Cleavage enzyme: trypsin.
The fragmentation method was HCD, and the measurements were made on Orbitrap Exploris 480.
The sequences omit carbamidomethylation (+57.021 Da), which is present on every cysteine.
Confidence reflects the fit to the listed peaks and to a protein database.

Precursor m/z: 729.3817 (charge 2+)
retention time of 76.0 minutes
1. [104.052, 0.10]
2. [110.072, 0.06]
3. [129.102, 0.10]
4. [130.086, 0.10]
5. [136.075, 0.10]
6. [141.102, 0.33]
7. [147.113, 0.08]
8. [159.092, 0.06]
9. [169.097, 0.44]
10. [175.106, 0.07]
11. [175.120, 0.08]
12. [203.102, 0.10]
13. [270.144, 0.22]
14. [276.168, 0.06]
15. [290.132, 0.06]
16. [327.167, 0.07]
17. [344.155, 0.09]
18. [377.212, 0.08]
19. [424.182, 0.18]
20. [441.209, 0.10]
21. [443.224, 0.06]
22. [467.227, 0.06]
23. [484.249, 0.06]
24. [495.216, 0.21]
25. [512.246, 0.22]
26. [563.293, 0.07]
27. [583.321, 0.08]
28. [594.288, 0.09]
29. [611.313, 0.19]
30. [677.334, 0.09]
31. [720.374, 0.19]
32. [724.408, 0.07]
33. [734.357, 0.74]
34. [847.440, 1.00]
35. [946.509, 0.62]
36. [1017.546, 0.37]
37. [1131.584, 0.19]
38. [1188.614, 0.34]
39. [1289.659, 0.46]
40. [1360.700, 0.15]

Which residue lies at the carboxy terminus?
R (arginine).

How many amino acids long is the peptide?
It has 14 residues.

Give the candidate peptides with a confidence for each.
1. PATGNAVLGNWTTR [secure]

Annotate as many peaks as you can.
141.10: a2
159.09: imm. W
169.10: b2
175.11: int(TT-CO)
175.12: y1
203.10: int(TT)
270.14: b3
276.17: y2
327.17: b4
344.16: int(ATGN)
377.21: y3
424.18: b5-NH3
441.21: b5
484.25: a6
495.22: b6-NH3
512.25: b6
563.29: y4
583.32: a7
594.29: b7-NH3
611.31: b7
677.33: y5
720.37: parent-H2O²⁺
724.41: b8
734.36: y6
847.44: y7
946.51: y8
1017.55: y9
1131.58: y10
1188.61: y11
1289.66: y12
1360.70: y13

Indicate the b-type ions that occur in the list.
b2, b3, b4, b5, b6, b7 and b8.